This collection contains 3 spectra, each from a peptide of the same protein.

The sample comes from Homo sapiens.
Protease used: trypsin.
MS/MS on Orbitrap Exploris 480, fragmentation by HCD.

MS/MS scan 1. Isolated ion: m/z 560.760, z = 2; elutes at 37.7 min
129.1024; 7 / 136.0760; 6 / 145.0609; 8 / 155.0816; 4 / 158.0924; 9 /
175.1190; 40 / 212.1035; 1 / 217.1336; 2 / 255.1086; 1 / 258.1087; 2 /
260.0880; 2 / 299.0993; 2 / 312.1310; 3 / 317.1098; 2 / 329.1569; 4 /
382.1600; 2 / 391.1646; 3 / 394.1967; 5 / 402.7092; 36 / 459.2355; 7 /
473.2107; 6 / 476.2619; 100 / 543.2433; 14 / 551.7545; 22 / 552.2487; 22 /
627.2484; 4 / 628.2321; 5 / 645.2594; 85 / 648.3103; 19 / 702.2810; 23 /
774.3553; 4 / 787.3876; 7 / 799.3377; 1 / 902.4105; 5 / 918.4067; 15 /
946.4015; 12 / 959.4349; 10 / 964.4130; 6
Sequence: GSGDRGDGPFR [99%]
Annotation: 476.26 y4, 645.26 b7, 175.12 y1, 402.71 y7²⁺, 702.28 b8, 552.25 precursor-NH3²⁺, 551.75 precursor-H2O²⁺, 648.31 y6, 918.41 a10, 946.40 b10, 959.43 y9-NH3, 158.09 y1-NH3, 145.06 b2, 459.24 y4-NH3, 787.39 y7-NH3, 473.21 b5, 394.20 y7-NH3²⁺, 902.41 y8-NH3, 628.23 b7-NH3, 329.16 int. GDR, 155.08 int. GP, 627.25 b7-H2O, 391.16 b9-H2O²⁺, 317.11 b4, 299.10 b4-H2O, 260.09 int. SGD, 799.34 b9

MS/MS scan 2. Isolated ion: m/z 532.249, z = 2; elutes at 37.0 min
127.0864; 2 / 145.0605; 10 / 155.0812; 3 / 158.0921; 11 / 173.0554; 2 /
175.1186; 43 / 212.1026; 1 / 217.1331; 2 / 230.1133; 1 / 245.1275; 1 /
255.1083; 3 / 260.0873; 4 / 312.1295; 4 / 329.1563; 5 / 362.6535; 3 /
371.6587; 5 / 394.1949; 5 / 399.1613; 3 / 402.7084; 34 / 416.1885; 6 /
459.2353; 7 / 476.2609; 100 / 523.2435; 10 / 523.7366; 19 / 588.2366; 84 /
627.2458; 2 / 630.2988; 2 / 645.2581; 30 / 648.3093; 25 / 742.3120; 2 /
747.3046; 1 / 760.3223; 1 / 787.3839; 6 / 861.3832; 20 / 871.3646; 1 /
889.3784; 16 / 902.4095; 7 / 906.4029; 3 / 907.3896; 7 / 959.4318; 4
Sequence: SGDRGDGPFR [99%]
Annotation: 476.26 y4, 588.24 b6, 175.12 y1, 402.71 y7²⁺, 645.26 b7, 648.31 y6, 861.38 a9, 523.74 precursor-NH3²⁺, 889.38 b9, 158.09 y1-NH3, 523.24 precursor-H2O²⁺, 145.06 b2, 459.24 y4-NH3, 902.41 y8-NH3, 416.19 b4, 787.38 y7-NH3, 371.66 b8²⁺, 329.16 int. GDR, 394.19 y7-NH3²⁺, 260.09 b3, 959.43 y9-NH3, 399.16 b4-NH3, 362.65 b8-H2O²⁺, 155.08 int. GP, 173.06 int. GD, 630.30 y6-H2O, 127.09 int. GP-CO, 742.31 b8, 627.25 b7-H2O, 217.13 int. PF-CO, 871.36 b9-H2O, 245.13 int. PF

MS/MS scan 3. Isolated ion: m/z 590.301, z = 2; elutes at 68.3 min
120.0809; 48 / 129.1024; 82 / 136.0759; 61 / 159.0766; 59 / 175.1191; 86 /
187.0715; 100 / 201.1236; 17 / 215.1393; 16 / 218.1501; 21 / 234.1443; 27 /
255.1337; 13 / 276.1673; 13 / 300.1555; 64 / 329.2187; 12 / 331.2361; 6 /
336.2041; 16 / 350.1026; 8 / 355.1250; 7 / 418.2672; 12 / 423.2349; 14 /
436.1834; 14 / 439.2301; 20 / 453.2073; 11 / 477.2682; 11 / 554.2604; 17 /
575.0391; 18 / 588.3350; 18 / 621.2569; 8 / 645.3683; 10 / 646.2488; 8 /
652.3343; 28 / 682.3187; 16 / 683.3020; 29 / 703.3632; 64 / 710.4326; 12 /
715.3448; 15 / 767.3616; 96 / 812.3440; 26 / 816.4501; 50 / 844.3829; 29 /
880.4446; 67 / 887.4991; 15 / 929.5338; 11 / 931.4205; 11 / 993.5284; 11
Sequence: DALIDSM[+15.9949]SLAK [99%]
Annotation: 187.07 b2, 767.36 y7, 129.10 y1-H2O, 880.44 y8, 300.16 b3, 703.36 y7-CH4SO, 159.08 a2, 816.45 y8-CH4SO, 652.33 y6, 218.15 y2, 588.34 y6-CH4SO, 201.12 y2-NH3, 418.27 y4, 929.53 y9-CH4SO, 993.53 y9, 350.10 int. DSM[+15.9949], 331.24 y3

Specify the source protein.
X-ray repair cross-complementing protein 5 (XRCC5, P13010).

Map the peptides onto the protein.
GSGDRGDGPFR (174-184), SGDRGDGPFR (175-184), DALIDSMSLAK (455-465).

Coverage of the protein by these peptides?
That is 22 of 732 residues, so 3%.